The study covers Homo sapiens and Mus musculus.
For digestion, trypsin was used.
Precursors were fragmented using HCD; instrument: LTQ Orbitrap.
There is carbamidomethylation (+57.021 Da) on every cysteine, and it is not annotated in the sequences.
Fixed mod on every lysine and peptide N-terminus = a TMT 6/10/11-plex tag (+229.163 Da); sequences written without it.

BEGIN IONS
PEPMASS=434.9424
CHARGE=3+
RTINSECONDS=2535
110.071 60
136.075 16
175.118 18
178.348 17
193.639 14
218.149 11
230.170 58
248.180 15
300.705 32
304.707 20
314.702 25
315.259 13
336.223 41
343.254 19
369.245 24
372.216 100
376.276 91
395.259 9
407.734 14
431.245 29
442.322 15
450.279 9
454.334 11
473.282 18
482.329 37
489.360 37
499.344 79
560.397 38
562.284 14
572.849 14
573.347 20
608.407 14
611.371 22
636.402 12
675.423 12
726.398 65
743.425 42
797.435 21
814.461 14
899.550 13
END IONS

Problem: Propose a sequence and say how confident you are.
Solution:
* RLEDALK	99%

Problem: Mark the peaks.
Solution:
b4++: 372.216
y1: 376.276
b4-NH3: 726.398
tag ion: 230.170
b4: 743.425
y3: 560.397
y2: 489.360
b2-NH3: 482.329
b3++: 314.702
b3-NH3: 611.371
b5-NH3: 797.435
b1++: 193.639
b5: 814.461
b5++: 407.734
y4: 675.423

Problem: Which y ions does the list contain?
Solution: y1, y2, y3 and y4.

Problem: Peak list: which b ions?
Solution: b1, b3, b4 and b5.